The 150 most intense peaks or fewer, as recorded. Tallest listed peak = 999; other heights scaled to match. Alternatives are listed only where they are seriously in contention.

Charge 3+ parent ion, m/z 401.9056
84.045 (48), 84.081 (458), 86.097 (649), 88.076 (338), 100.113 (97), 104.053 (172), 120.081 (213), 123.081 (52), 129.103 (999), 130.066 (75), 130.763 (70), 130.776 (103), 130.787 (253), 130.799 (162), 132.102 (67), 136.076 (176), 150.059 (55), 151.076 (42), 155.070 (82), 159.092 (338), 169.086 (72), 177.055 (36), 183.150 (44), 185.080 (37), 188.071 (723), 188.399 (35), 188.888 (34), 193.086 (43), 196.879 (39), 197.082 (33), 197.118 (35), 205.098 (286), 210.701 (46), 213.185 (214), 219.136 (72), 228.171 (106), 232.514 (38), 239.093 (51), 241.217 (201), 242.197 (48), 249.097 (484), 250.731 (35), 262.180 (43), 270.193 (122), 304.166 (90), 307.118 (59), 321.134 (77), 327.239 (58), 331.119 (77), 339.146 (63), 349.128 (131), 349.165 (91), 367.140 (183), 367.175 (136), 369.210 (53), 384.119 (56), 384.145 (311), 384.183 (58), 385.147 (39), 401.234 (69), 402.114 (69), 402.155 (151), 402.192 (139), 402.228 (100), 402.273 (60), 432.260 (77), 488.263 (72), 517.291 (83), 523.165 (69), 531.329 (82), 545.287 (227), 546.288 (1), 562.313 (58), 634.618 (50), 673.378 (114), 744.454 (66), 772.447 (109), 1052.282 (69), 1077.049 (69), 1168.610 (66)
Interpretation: RLMSGKVKVW
Chance of being right: 99%
Chemical formula: C55H94N16O12S
Calculated mass: 1202.6958 Da
Intensity explained: 29%
Bond coverage: 7 of 9
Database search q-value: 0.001
Neutral mass: 1202.695 Da
Order not shown by the fragments: R1-L2, M3-S4
Peak identities: 205.098 is y1, 304.166 is y2, 432.260 is y3, 531.329 is y4, 270.193 is b2, 488.263 is b4, 545.287 is b5, 673.378 is b6, 772.447 is b7, 242.197 is a2, 517.291 is a5, 744.454 is a7, 327.239 is int(VKV), 84.081 is imm. K-NH3, 86.097 is imm. L/I, 104.053 is imm. M, 159.092 is imm. W, 546.288 is b5 iso1

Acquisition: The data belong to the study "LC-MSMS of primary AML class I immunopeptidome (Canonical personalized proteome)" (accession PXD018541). Species sampled: Homo sapiens. Experimental condition: material: leukemic blasts; clinical group: acute myeloid leukemia; extract: MHC class I peptides. The workflow contained no protease digestion step. Note that the instrument was Q Exactive HF.